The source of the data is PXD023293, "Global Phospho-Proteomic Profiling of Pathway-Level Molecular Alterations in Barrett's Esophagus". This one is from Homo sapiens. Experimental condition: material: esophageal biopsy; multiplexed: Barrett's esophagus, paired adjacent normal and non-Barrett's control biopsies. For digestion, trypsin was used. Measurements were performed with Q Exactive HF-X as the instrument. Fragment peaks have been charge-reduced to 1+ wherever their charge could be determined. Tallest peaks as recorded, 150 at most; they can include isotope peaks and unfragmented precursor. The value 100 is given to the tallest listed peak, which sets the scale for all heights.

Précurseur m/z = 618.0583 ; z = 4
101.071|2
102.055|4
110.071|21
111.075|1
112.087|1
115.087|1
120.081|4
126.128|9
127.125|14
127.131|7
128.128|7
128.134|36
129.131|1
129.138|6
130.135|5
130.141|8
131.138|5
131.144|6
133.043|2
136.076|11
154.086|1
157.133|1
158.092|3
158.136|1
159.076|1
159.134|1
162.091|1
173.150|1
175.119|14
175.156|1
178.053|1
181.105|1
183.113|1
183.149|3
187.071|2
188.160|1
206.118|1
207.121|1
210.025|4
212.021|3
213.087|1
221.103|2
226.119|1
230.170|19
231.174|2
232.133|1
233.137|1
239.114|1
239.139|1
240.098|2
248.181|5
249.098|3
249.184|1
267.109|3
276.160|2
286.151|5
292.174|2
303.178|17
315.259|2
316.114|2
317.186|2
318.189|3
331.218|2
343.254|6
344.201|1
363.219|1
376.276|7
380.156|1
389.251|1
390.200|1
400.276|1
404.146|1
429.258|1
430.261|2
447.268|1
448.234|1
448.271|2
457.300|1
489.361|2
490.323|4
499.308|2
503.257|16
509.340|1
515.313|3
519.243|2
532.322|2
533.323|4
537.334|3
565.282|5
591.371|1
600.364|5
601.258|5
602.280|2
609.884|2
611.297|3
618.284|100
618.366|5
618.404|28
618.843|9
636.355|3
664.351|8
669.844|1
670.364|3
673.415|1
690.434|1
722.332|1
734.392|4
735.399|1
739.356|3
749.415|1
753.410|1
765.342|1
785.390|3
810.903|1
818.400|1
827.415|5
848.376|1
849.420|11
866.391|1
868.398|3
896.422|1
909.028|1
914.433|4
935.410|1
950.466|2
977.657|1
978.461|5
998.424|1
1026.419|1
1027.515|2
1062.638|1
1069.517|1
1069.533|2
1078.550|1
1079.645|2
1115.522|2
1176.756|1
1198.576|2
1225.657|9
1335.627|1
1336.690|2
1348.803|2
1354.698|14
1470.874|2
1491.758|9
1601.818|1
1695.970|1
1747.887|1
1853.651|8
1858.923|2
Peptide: (tmt)-LFEDDEHEK(tmt)EQYC(cam)IR (99%)
Theoretical neutral mass: 2468.2048 Da | Error: -0.3 ppm | Explained intensity: 43% | Backbone bonds with an ion: 12 of 14 | From protein: PALM2-AKAP2 fusion protein (PALM2AKAP2, Q9Y2D5) | Residues: 424-438
Interpreted peaks: 128.134 reporter, 110.071 imm H, 230.170 intact tag, 175.119 y1, 1354.698 y8, 127.125 reporter, 136.076 imm Y, 849.420 b5, 1225.657 y7, 126.128 reporter, 1491.758 y9, 130.141 reporter, 127.131 reporter, 128.128 reporter, 131.144 reporter, 129.138 reporter, 343.254 b1, 130.135 reporter, 131.138 reporter, 978.461 b6, 734.392 b4, 120.081 imm F, 102.055 imm E, 490.323 b2, 611.297 y4, 739.356 y5, 868.398 y6, 158.092 y1-NH3, 1336.690 y8-H2O, 133.043 imm C(cam), 101.071 imm Q, 1115.522 b7, 950.466 a6, 1858.923 b11, 315.259 a1, 231.174 intact tag 13C, 448.234 y3, 112.087 imm R-NH3, 591.371 a3, 111.075 imm H 13C, 735.399 b4 13C, 1601.818 b9, 129.131 reporter, 753.410 internal-EHEK(tmt), 722.332 y5-NH3, 810.903 y10^2